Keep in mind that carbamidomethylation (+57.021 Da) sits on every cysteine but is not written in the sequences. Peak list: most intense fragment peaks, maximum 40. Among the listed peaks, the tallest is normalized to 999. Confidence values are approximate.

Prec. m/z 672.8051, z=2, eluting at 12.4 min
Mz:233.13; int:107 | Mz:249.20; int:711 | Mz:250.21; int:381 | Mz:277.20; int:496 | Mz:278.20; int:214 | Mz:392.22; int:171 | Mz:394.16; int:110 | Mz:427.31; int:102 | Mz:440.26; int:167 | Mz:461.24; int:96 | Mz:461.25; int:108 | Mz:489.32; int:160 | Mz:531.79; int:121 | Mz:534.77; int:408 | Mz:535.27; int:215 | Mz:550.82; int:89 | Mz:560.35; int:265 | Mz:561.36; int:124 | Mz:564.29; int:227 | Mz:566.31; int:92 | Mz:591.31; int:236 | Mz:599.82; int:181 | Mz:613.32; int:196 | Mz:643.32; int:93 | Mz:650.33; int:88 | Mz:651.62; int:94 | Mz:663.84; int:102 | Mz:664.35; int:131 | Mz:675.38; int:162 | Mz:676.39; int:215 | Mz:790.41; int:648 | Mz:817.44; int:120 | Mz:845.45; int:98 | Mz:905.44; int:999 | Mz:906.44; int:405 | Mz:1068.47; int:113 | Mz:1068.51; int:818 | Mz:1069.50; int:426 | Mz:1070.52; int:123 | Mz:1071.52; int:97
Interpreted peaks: {"249.20": "a2", "277.20": "b2", "440.26": "b3", "489.32": "y5", "534.77": "y10(2+)", "560.35": "y6", "561.36": "y6 iso1", "591.31": "y11(2+)", "613.32": "b11(2+)", "663.84": "precursor-18(2+)", "675.38": "y7", "790.41": "y8", "905.44": "y9", "906.44": "y9 iso1", "1068.51": "y10"}
Suggested sequence: YLYDDDAGRGVT
How sure: 99%
Molecular formula: C58H85N15O22
Monoisotopic mass: 1343.5994 Da
Precursor error: -2.8 ppm
Matched intensity: 61%
Bonds covered: 8 of 11
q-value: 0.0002
Protein: Cerevisin (PRB1, P09232)
Position in protein: 309-320
Protein's organism: Saccharomyces cerevisiae

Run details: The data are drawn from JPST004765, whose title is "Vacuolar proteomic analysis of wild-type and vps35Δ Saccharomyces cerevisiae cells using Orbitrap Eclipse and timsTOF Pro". The sample derives from Saccharomyces cerevisiae. Vacuoles isolated from stationary-phase yeast cells; label-free LC-MS/MS acquired on Orbitrap Eclipse and timsTOF Pro for cross-validation. Sample details: strain: BY4741; material: isolated vacuoles; genotype: wild type; time: stationary phase. For digestion, trypsin was used. Fragment masses are of low resolution, good to about 0.5 m/z.